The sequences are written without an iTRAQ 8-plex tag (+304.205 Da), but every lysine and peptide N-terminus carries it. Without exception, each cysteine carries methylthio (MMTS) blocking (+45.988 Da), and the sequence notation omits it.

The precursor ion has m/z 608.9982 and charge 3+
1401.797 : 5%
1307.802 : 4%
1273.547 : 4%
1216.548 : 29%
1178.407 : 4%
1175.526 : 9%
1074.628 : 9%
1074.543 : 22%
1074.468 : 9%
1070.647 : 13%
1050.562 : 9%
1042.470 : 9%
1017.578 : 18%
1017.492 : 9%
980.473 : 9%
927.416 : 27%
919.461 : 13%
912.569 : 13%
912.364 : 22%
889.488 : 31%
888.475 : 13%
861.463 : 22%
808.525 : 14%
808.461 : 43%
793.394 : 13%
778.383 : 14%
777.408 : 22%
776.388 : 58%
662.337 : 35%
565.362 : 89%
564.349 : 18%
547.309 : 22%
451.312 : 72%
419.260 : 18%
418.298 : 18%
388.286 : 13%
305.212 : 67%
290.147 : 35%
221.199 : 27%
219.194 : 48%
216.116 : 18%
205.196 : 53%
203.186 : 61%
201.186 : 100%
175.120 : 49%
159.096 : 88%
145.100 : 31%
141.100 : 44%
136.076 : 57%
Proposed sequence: NQDNLQGWNK
ID confidence: very high, 99%
Other candidates: nothing close
Chemical formula: C65[13C]14H125N23[15N]2O24; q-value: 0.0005; Taxon: Homo sapiens; Precursor neutral mass: 1823.973 Da; Order taken from the database: L5-Q6
Matched peaks: 305.212 (tag ion), 419.260 (b1), 451.312 (y1), 547.309 (b2), 565.362 (y2), 662.337 (b3), 776.388 (b4), 808.461 (y4), 1074.543 (b7)

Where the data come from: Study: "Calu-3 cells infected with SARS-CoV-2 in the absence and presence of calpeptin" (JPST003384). The sample under study is from Homo sapiens. Conditions of this sample: strain: Calu-3; material: cells. Digestion protease: trypsin. The mass spectrometer was TripleTOF 5600.